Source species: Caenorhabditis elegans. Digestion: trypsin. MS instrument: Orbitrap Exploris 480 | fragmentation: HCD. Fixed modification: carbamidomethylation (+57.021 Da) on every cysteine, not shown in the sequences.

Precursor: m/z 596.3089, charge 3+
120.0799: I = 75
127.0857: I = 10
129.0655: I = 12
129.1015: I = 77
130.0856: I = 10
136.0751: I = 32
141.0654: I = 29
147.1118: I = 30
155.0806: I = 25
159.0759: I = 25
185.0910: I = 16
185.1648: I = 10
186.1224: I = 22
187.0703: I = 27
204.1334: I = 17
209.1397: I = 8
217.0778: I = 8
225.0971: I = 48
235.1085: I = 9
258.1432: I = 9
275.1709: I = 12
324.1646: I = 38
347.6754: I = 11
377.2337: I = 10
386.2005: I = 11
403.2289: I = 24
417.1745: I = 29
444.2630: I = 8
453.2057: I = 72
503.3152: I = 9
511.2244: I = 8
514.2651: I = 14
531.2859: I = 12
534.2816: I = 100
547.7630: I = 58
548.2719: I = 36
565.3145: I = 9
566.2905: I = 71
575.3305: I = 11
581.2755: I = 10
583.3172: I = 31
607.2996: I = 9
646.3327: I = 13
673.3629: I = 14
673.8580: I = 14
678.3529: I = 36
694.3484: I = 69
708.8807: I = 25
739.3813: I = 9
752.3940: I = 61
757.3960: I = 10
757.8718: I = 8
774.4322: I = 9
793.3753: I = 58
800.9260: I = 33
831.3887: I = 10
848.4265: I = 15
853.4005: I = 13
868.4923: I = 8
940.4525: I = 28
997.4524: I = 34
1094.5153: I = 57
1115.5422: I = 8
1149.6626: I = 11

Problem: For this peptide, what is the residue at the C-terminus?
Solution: Lysine (K).

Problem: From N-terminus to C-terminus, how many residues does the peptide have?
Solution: A total of 16 residues.

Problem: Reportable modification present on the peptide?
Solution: None.

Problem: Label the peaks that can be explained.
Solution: 534.2816 y14+++ | 129.1015 y1-H2O | 752.3940 y13++ | 800.9260 y14++ | 147.1118 y1 | 187.0703 b2 | 708.8807 y12++ | 159.0759 a2 | 673.3629 y11++ | 646.3327 y5 | 757.3960 y6-NH3 | 130.0856 y1-NH3 | 774.4322 y6 | 258.1432 y2-H2O | 444.2630 y7++

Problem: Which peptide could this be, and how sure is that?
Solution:
#1 ADPSASEELLKQEIEK [99%]